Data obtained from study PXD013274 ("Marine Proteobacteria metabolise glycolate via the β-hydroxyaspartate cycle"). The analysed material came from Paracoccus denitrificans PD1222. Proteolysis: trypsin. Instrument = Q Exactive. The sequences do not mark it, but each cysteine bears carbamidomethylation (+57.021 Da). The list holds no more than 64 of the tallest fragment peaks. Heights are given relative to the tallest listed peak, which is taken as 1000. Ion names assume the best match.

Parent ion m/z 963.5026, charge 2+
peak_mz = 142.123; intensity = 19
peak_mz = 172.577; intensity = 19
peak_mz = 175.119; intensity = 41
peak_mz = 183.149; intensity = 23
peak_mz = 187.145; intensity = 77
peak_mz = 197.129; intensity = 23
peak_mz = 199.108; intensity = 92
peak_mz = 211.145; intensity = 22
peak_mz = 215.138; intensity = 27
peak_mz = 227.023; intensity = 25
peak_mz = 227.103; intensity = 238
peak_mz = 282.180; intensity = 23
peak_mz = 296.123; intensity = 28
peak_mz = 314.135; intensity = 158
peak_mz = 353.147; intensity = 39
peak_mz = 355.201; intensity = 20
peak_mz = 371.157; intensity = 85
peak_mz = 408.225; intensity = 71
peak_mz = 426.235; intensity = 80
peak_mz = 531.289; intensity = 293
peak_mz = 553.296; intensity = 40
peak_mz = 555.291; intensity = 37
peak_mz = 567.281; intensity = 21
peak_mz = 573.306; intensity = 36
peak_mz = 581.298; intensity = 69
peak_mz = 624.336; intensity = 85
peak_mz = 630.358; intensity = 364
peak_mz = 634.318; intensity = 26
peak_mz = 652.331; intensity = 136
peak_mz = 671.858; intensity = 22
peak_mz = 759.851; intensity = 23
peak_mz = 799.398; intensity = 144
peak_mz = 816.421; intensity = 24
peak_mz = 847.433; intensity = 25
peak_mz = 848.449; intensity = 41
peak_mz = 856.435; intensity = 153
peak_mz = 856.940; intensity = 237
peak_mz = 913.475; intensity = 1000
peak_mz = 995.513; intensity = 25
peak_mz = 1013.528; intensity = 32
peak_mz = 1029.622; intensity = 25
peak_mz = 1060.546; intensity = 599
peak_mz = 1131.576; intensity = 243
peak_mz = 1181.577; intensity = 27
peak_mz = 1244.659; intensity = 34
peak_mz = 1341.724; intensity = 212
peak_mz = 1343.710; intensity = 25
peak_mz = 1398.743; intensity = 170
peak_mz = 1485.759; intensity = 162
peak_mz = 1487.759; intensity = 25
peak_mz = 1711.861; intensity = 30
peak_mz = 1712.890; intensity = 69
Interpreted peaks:
175.119  y1 +R
531.289  y5
630.358  y6 +V
816.421  y8 +AD
913.475  y9 +P
1060.546  y10 +F
1131.576  y11 +A
1244.659  y12 +L
1341.724  y13 +P
1398.743  y14 +G
1485.759  y15 +S
1711.861  y17 +PE
856.435  y17++
215.138  b2 +LT
1013.528  b10
799.398  y8-NH3
847.433  y17-H2O++
197.129  b2-H2O
567.281  b6-H2O
848.449  b9-H2O
995.513  b10-H2O
187.145  a2
183.149  int. PL-CO
199.108  int. TP
211.145  int. PL
227.103  int. PE
282.180  int. PLA
296.123  int. PES-H2O
314.135  int. PES
355.201  int. SGPL
371.157  int. PESG
856.940  y17++ 13C
Candidate: LTPESGPLAFPADVPTSAR 0.99
Molecular formula: C86H136N22O28 | Mass error: +0.6 ppm | Explained intensity: 84% | Backbone bonds with an ion: 12 of 18 | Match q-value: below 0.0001 | Precursor neutral mass: 1924.991 Da | Stretches of unproven order: L1-T2, P3-E4, A12-D13, P15-A18